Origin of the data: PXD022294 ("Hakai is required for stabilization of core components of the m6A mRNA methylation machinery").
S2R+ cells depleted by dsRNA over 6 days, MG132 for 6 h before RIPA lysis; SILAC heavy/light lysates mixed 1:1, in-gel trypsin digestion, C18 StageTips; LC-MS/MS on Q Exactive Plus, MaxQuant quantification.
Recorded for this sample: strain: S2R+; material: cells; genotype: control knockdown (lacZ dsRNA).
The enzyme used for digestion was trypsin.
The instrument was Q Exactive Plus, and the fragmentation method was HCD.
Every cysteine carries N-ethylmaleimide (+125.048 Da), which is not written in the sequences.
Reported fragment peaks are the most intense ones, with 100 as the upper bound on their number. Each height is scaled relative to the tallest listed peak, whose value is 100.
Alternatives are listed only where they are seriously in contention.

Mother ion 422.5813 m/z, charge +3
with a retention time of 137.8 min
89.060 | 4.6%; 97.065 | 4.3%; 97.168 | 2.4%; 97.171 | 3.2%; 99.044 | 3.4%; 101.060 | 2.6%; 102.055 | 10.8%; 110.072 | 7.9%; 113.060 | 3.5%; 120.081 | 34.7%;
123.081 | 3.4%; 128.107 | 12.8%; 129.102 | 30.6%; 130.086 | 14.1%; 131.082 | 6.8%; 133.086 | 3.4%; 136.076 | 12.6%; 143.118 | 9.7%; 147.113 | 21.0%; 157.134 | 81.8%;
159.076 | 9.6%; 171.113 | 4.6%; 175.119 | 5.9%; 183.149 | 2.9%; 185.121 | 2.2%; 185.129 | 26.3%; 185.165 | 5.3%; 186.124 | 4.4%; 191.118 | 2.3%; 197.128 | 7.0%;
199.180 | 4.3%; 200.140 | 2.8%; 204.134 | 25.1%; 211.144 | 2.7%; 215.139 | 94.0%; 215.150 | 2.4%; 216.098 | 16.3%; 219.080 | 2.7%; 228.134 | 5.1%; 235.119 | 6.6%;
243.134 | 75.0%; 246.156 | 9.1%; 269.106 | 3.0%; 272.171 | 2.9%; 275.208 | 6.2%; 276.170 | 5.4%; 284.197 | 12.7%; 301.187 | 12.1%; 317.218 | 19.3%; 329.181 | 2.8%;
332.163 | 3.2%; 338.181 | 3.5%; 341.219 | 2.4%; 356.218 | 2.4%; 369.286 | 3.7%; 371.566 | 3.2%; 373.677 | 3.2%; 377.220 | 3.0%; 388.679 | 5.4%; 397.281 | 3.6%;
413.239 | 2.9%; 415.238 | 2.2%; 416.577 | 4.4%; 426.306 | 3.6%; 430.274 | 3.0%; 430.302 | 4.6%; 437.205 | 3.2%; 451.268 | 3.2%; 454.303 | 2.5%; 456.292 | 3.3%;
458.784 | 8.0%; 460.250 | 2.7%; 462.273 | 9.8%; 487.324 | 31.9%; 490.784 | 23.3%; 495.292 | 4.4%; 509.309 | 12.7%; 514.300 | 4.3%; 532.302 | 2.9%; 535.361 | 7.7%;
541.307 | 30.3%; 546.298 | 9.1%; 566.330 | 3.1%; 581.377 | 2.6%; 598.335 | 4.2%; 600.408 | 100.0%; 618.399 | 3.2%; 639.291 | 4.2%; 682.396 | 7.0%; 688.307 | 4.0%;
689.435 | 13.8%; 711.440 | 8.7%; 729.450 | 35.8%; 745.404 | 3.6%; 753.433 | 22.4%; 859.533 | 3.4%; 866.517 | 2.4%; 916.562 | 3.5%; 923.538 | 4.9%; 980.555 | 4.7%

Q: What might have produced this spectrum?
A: ALTGGIAM[Oxidation]LFKK
Estimated probability: 99%
Close rivals: none in contention

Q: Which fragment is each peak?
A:
147.113  y1
275.208  y2
535.361  y4
682.396  y5
753.433  y6
377.220  y6^2
866.517  y7
923.538  y8
462.273  y8^2
980.555  y9
490.784  y9^2
541.307  y10^2
185.129  b2
129.102  y1-H2O
130.086  y1-NH3
618.399  y5-CH4SO
689.435  y6-CH4SO
430.274  y8-CH4SO^2
916.562  y9-CH4SO
458.784  y9-CH4SO^2
509.309  y10-CH4SO^2
532.302  y10-H2O^2
495.292  b6-H2O
566.330  b7-H2O
157.134  a2
416.577  precursor-H2O^3
216.098  internal TGG
228.134  internal GGI
329.181  internal LTGG
332.163  internal IAM[Oxidation]
120.081  imm(F)

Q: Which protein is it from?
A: Dihydrolipoyl dehydrogenase (Dld, Q9VVL7), residues 129 to 140.

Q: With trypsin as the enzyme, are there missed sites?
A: 1 altogether: after K11.